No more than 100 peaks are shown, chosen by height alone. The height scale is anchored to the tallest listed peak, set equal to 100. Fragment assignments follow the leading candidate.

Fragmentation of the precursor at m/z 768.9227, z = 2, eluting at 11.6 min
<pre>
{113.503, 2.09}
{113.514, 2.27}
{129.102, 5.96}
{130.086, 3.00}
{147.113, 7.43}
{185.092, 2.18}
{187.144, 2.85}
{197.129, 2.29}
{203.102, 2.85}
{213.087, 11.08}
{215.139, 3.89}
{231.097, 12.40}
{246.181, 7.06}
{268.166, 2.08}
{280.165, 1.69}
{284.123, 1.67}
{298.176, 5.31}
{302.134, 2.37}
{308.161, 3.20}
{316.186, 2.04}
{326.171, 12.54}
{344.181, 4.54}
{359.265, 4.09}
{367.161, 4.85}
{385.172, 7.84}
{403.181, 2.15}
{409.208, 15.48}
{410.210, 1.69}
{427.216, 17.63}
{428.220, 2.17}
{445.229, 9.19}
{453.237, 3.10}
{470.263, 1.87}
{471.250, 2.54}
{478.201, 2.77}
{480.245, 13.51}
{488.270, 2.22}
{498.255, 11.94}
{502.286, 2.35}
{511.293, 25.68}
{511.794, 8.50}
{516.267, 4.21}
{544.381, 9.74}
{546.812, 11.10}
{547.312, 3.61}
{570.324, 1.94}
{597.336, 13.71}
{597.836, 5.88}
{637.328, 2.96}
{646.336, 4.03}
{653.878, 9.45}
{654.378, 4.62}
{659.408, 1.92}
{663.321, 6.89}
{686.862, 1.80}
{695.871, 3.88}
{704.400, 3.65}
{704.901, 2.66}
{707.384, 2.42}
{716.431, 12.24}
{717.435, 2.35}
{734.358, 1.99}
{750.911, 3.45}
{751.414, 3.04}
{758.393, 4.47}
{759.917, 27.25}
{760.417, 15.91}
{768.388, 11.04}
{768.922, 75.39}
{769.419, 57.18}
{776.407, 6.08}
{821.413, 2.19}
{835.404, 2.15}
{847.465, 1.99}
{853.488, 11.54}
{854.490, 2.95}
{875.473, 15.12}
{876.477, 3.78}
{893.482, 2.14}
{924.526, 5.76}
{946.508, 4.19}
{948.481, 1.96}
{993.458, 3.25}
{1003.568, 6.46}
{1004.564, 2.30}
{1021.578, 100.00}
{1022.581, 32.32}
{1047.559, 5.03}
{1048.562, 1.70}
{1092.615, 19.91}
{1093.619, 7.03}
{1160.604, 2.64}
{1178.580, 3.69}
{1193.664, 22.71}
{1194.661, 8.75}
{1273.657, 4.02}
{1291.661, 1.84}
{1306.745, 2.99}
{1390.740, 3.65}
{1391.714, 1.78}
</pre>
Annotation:
y1-H2O 129.102
y1-NH3 130.086
y1 147.113
internal-TI-CO 187.144
internal-TI-H2O 197.129
a2 203.102
b2-H2O 213.087
internal-TI 215.139
b2 231.097
y2 246.181
a3 316.186
b3-H2O 326.171
b3 344.181
y3 359.265
b4-H2O 427.216
b4-H2O M+1 428.220
b4 445.229
internal-PAHGD 478.201
a5 488.270
b5-H2O 498.255
y10-H2O++ 502.286
y10++ 511.293
y10++ M+1 511.794
b5 516.267
y5 544.381
y11++ 546.812
y11++ M+1 547.312
y12++ 597.336
y12++ M+1 597.836
b13-H2O++ 637.328
b13++ 646.336
y13++ 653.878
y13++ M+1 654.378
y6 659.408
b14-H2O++ 686.862
b14++ 695.871
y14++ 704.400
y14++ M+1 704.901
y7 716.431
y7 M+1 717.435
prec-H2O++ 759.917
prec-H2O++ M+1 760.417
prec++ 768.922
prec++ M+1 769.419
b8 821.413
y8 853.488
y8 M+1 854.490
y9 924.526
b10 993.458
y10-H2O 1003.568
y10-H2O M+1 1004.564
y10 1021.578
y10 M+1 1022.581
y11 1092.615
y11 M+1 1093.619
b12 1178.580
y12 1193.664
y12 M+1 1194.661
b13-H2O 1273.657
b13 1291.661
y13 1306.745
b14 1390.740
Peptide candidates:
  ETITAPAHGDGKLVK: near certain, 99%
PTMs: none
Theoretical neutral mass: 1535.8308 Da
Explained intensity: 81%
Bonds covered: 13 of 14
From protein: Elongation factor G (fusA, B2UMU2)
Protein positions: 507-521
Protein's organism: Akkermansia muciniphila

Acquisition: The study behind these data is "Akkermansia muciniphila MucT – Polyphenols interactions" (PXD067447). Source organism: Akkermansia muciniphila ATCC BAA-835. The sample: strain: MucT (ATCC BAA-835); material: cells; medium: basal medium; treatment: vehicle control; time: 21 h. Digest: trypsin. Instrument: Orbitrap Exploris 480; fragmentation: HCD.